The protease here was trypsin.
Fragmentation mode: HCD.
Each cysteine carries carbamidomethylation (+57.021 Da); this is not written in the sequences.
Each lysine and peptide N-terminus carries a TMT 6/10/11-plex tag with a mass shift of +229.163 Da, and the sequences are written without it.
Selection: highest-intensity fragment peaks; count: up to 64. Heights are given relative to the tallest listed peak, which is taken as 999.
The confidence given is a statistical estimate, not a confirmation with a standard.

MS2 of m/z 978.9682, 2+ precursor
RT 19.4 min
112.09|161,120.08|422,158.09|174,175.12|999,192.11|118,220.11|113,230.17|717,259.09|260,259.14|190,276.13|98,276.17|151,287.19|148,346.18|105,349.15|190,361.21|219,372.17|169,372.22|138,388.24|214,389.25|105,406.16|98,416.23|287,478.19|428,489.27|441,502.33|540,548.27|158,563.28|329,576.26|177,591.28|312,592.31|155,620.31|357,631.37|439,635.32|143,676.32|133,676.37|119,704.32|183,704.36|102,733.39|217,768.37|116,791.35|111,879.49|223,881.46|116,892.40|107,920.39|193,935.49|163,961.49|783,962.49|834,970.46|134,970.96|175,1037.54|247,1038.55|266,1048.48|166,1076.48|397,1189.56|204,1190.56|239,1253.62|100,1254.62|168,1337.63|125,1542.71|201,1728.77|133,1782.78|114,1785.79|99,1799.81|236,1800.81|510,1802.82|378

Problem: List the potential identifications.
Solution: GECQSEGVLFFQGNR
Certainty: near certain

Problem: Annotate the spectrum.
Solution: y1+ at 175.12; tag ion at 230.17; Imm-F at 120.08; b8+ at 1076.48; b2+ at 416.23; y9+ 13C at 1038.55; y9+ at 1037.54; b9+ 13C at 1190.56; a2+ at 388.24; b9+ at 1189.56; b6+ at 920.39; b4+ at 704.32; b3+ at 576.26; precursor-NH3++ 13C at 970.96; y1-NH3+ at 158.09; a8+ at 1048.48; Imm-R-NH3 at 112.09; a3+ at 548.27; b1+ at 287.19; precursor-NH3++ at 970.46; a4+ at 676.32; y7+ at 881.46; y6+ at 768.37; b5+ at 791.35; a6+ at 892.40; y3+ at 346.18; y11+ at 1253.62